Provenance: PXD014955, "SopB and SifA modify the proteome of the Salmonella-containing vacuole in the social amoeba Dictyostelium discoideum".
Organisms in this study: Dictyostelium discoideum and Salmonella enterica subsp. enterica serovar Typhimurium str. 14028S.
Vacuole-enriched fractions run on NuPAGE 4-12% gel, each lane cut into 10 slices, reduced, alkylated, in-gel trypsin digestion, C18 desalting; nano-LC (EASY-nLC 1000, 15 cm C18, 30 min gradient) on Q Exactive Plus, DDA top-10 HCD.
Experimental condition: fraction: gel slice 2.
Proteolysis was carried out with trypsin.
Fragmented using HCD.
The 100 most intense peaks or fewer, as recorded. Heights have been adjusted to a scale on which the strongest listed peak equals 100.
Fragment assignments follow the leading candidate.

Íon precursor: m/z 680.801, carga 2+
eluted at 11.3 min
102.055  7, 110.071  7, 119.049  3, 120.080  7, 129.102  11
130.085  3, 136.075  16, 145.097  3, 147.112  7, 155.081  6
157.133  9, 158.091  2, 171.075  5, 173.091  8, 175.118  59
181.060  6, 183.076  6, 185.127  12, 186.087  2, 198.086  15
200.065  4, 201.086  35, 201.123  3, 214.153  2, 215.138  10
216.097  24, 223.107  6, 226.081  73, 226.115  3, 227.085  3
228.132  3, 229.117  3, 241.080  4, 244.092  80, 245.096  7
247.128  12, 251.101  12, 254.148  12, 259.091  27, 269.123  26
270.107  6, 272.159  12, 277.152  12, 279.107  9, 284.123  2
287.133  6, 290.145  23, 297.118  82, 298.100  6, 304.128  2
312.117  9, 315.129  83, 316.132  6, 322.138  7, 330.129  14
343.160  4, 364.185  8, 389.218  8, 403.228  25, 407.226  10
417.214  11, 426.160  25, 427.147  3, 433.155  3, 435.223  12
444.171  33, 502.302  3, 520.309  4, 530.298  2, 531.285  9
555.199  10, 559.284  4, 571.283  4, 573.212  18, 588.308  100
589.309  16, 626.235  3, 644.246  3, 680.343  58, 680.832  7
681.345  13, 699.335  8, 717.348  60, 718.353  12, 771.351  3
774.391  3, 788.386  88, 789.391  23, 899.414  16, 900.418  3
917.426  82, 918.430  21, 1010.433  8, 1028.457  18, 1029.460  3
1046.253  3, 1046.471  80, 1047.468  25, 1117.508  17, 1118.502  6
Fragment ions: 588.308: y5+; 788.386: y7+; 315.129: b3+; 297.118: b3-H2O+; 917.426: y8+; 1046.471: y9+; 244.092: b2+; 226.081: b2-H2O+; 717.348: y6+; 175.118: y1+; 201.086: AE internal; 444.171: b4+; 259.091: EE internal; 426.160: b4-H2O+; 403.228: y3+; 1047.468: y9+ isotope; 216.097: a2+; 290.145: y2+; 789.391: y7+ isotope; 918.430: y8+ isotope; 573.212: b5+; 1028.457: y9-H2O+; 1117.508: y10+; 589.309: y5+ isotope; 899.414: y8-H2O+; 330.129: AEE internal; 718.353: y6+ isotope; 555.199: b5-H2O+; 312.117: AEE-H2O internal; 531.285: y4+; 173.091: TA internal; 699.335: y6-H2O+; 245.096: b2+ isotope; 102.055: Imm-E; 155.081: TA-H2O internal; 183.076: AE-H2O internal; 287.133: a3+; 316.132: b3+ isotope; 298.100: b3-NH3+; 1118.502: y10+ isotope; 241.080: EE-H2O internal; 571.283: y5-NH3+; 201.123: LD-CO internal; 227.085: b2-H2O+ isotope; 1029.460: y9-H2O+ isotope; 427.147: b4-NH3+; 900.418: y8-H2O+ isotope; 644.246: b6+; 626.235: b6-H2O+; 145.097: TA-CO internal; 229.117: LD internal; 158.091: y1-NH3+; 186.087: GQ internal
Proposed sequence: (+27.99)-NTAEEAEGQLDR
Confidence: 0.85
Alternative assignments: anything else (0.15)
Formula: C53H85N17O25
Calculated monoisotopic mass: 1359.5903 Da
Share of listed intensity explained: 76%
Bonds covered: 10 of 11
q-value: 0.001
Source protein: Myosin-2 heavy chain (mhcA, P08799)
Observed mass: 1359.587 Da